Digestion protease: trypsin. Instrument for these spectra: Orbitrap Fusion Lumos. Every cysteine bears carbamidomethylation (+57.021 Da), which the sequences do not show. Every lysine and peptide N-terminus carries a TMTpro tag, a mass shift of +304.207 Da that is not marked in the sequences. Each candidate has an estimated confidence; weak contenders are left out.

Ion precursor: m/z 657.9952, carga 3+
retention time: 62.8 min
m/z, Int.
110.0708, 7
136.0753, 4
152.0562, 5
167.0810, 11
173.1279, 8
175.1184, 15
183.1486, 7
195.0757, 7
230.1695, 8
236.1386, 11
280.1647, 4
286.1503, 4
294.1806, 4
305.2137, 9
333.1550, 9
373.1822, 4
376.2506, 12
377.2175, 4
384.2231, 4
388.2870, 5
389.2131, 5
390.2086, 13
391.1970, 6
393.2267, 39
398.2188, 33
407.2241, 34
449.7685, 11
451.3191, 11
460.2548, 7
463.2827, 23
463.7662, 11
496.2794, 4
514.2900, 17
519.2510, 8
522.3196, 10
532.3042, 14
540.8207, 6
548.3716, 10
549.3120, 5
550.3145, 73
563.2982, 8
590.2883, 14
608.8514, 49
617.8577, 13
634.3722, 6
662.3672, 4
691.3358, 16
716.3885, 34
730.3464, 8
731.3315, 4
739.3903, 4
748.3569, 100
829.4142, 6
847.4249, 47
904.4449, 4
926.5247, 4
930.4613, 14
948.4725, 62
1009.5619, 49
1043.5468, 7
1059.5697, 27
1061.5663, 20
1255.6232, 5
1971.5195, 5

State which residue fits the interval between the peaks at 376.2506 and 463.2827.
The gap equals 87.0321 and corresponds to serine (S), which has a residue mass of 87.0320.

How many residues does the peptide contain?
16 residues in total.

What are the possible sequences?
ASSPS(ph)PLTVGTAESQR 98%

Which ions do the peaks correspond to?
175.1184: y_1
286.1503: y_2-NH3
305.2137: cleaved tag
373.1822: y_3-NH3
376.2506: b_1
390.2086: y_3
463.2827: b_2
519.2510: y_4
522.3196: a_3
532.3042: b_3-H2O
550.3145: b_3
590.2883: y_5
691.3358: y_6
716.3885: b_5-H3PO4
730.3464: y_7-H2O
731.3315: y_7-NH3
748.3569: y_7
829.4142: y_8-H2O
847.4249: y_8
926.5247: b_7-H3PO4
930.4613: y_9-H2O
948.4725: y_9
1043.5468: y_10-H2O
1061.5663: y_10